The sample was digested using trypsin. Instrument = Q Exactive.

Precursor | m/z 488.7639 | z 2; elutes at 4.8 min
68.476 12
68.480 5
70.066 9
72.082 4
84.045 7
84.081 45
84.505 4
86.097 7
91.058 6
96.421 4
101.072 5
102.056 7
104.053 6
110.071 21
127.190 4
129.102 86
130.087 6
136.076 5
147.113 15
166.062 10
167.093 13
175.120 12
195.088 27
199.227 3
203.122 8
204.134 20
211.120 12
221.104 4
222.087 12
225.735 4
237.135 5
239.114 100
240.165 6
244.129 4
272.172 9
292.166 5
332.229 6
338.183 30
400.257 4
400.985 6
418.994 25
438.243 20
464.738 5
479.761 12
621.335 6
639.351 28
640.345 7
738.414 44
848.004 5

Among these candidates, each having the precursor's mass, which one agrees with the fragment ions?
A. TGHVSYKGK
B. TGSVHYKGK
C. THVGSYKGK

The answer is C. The number of matched b and y ions is 4 for A, 4 for B and 8 for C.

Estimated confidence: almost certain
Annotation:
72.082 immonium V
84.081 immonium K-NH3
110.071 immonium H
129.102 y1-H2O
130.087 y1-NH3
136.076 immonium Y
147.113 y1
204.134 y2
211.120 a2
221.104 b2-H2O
237.135 int HV
239.114 b2
244.129 int VGS
292.166 int YK
332.229 y3
338.183 b3
438.243 y8 2+
479.761 parent-H2O 2+
621.335 y6-H2O
639.351 y6
738.414 y7